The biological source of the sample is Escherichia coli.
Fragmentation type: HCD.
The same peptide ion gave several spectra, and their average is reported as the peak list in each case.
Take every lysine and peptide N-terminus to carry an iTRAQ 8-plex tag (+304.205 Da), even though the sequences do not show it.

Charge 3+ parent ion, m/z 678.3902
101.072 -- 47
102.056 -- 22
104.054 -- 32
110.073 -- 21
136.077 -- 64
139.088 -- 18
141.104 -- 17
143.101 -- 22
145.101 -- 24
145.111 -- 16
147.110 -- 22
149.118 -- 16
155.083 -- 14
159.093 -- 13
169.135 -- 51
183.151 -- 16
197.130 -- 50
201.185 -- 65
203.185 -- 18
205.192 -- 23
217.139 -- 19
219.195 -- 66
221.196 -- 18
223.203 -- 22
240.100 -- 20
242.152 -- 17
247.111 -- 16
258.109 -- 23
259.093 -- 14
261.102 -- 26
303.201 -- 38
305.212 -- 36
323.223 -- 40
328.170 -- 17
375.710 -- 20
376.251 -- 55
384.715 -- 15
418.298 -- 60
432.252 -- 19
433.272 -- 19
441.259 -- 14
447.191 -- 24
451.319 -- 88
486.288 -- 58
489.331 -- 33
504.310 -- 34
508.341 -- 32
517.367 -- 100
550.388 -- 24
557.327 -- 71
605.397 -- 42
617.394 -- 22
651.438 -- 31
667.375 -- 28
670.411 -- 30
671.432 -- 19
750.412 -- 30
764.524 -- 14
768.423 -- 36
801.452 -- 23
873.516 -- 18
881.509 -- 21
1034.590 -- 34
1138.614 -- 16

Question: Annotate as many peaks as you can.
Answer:
m/z 451.319: y1
m/z 550.388: y2
m/z 651.438: y3
m/z 764.524: y4
m/z 433.272: b2
m/z 504.310: b3
m/z 667.375: b4
m/z 768.423: b5
m/z 881.509: b6
m/z 1138.614: b8
m/z 750.412: b5-18
m/z 101.072: immonium Q
m/z 102.056: immonium E
m/z 104.054: immonium M
m/z 136.077: immonium Y
m/z 305.212: whole tag

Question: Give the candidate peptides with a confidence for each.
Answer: GAAYTLQEMLTVK [near certain]

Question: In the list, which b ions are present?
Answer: b2, b3, b4, b5, b6 and b8.

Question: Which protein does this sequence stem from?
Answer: DNA-directed RNA polymerase subunit beta (rpoB, P0A8V2), residues 1282 to 1294.

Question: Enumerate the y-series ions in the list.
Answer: y1, y2, y3 and y4.